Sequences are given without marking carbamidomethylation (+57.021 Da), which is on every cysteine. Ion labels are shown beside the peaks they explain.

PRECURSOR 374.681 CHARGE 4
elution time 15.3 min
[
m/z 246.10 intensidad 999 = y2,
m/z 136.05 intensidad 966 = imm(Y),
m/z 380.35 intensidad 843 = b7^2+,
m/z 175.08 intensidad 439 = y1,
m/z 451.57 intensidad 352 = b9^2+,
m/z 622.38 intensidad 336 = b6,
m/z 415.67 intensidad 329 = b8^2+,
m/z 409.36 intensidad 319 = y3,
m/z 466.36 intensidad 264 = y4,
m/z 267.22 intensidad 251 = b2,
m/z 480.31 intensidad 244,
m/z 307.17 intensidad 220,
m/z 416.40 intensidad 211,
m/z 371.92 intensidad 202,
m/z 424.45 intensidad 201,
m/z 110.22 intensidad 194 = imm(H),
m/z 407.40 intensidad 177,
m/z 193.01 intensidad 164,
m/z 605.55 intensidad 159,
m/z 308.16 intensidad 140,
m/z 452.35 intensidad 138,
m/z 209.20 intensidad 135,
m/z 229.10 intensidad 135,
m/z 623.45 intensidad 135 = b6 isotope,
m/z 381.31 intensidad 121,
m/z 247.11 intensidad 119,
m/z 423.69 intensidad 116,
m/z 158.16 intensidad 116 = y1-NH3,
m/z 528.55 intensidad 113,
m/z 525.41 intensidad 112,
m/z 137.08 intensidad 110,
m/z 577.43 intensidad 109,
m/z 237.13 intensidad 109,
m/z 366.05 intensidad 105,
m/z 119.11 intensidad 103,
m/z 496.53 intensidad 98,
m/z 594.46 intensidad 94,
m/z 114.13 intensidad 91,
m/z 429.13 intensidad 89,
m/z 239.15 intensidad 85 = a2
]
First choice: HEQGAVHAAEGYAR
Chance of being right: 99%
Modified residues: none; Calculated mass: 1494.6964 Da; Intensity explained: 61%; Bond coverage: 9 of 13; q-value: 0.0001; Observed mass: 1494.695 Da

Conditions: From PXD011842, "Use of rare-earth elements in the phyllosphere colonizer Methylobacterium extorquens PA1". organism=Methylorubrum extorquens PA1. Conditions of this sample: strain: PA1; material: bacterial cells. The proteins underwent trypsin digestion. Fragmentation was carried out by HCD, with Orbitrap Fusion as the instrument. The fragment scans are low resolution (about ±0.5 m/z).